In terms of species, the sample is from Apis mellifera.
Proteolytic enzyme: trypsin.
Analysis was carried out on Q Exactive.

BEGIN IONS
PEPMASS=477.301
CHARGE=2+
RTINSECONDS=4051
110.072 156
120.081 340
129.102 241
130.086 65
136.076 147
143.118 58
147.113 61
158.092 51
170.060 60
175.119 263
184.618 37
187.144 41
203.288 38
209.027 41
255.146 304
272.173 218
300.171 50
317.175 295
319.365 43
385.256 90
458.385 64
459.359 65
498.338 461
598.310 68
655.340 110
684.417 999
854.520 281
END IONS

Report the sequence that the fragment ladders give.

Neutral mass 952.587 Da (precursor m/z 477.301, 2+).

The y ladder begins at 19.018 (water plus a proton) and is read from the C-terminus:
y1 175.119: +156.101 = R
y2 272.173: +97.054 = P
y3 385.256: +113.083 = L/I
y4 498.338: +113.082 = L/I
y5 684.417: +186.079 = W
y7 854.520: +170.103 = a gap, perhaps A + V, or G + L/I
Remainder from the last y ion to MH+: 99.07 = V

From these steps alone: V{170.103}WLLPR. Each L may be isoleucine.

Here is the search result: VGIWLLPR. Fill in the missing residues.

Gap 170.103 -> GI (170.106)
Peptide mass: 952.586 Da (calculated).

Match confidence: confident, 99%
Annotated peaks:
684.417 y5
498.338 y4
255.146 y2-NH3
854.520 y7
175.119 y1
129.102 a2
272.173 y2
385.256 y3
158.092 y1-NH3
300.171 int(IW)